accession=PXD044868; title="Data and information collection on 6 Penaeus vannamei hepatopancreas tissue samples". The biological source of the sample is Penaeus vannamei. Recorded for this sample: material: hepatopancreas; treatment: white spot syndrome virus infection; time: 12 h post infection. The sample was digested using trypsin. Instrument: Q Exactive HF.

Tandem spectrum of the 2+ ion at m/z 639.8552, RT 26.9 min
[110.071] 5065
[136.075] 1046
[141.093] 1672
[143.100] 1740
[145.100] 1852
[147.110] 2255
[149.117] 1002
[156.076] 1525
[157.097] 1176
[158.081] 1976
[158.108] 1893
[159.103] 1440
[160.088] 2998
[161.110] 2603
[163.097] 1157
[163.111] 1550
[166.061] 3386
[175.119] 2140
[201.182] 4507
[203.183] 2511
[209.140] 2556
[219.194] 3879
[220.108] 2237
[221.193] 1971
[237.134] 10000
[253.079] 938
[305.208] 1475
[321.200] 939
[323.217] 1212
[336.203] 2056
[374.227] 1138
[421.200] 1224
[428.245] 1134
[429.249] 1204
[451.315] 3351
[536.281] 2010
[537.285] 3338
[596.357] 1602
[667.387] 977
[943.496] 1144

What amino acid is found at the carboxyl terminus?
Residue: lysine (K).

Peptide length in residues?
Residues: 8.

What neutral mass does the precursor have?
M = (m/z − 1.00728) × 2 = 1277.696 Da.

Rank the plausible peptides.
VHVEFTDK[iTRAQ8plex]
Confidence in the match: 0.95

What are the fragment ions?
110.071 imm H
209.140 a2
237.134 b2
305.208 cleaved tag
336.203 b3
451.315 y1
667.387 y3
943.496 y5

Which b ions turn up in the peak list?
b2 and b3.

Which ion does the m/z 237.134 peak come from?
The ion b2 accounts for m/z 237.134: the first 2 residues (VH), charge 1+.